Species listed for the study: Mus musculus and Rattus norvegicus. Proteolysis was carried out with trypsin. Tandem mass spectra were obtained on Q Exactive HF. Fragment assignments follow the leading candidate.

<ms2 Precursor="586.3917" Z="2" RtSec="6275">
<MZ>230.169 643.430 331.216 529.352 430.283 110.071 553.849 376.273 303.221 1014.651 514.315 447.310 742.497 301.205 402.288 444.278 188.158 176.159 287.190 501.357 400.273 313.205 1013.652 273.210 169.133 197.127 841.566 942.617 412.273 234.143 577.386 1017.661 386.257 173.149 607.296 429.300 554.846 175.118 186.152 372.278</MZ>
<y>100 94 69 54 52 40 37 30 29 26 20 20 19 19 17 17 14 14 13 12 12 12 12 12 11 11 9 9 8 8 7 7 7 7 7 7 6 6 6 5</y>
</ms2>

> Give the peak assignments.
169.133 = internal VP-CO; 197.127 = internal VP; 230.169 = intact tag; 303.221 = a(1); 331.216 = b(1); 376.273 = y(1); 402.288 = a(2); 412.273 = b(2)-H2O; 429.300 = y(2)-H2O; 430.283 = b(2); 447.310 = y(2); 501.357 = a(3); 529.352 = b(3); 577.386 = prec-H2O²⁺; 643.430 = y(4); 742.497 = y(5); 841.566 = y(6)

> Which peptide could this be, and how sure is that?
1. (+229.16)-TVVPVAK(+229.16) [near certain]

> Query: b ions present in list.
b1, b2 and b3.